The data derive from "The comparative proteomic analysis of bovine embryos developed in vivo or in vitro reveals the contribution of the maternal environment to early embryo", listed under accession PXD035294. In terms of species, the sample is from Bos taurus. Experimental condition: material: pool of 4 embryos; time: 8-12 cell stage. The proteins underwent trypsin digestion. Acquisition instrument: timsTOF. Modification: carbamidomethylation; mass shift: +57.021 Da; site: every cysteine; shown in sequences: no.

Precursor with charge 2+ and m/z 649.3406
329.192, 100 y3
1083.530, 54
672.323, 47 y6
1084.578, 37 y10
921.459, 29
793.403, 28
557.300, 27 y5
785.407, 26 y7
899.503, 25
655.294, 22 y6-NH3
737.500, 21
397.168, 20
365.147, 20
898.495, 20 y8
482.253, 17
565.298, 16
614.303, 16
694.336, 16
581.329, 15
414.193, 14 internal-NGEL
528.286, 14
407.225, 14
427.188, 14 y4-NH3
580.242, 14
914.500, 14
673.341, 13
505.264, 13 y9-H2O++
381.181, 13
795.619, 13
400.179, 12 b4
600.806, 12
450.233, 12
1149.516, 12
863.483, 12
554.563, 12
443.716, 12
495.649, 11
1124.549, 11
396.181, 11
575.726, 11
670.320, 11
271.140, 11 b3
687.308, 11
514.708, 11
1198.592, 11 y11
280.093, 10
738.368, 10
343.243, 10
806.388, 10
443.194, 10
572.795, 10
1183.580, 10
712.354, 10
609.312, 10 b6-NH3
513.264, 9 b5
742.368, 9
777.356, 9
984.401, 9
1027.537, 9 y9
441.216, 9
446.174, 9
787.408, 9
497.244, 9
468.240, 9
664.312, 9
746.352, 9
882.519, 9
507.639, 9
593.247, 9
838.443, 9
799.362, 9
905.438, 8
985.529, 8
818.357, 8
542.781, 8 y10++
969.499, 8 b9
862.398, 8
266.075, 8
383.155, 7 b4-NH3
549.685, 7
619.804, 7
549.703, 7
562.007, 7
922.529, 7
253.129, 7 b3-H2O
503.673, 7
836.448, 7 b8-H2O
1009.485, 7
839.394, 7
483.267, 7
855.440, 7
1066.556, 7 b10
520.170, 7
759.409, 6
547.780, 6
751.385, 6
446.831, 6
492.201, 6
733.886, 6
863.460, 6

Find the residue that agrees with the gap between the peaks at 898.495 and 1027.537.
A residue mass of 129.043, that of glutamate (E), matches the observed gap of 129.042.

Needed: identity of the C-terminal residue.
The residue is arginine (R).

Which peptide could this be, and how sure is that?
  VNGELLDLDPGR | 99%
Apparently also in the isolation window: VLYQVEGFVDK, charge 2, m/z 648.84; its peaks: y5 565.298, y6 694.336, y7 793.403, y8 921.459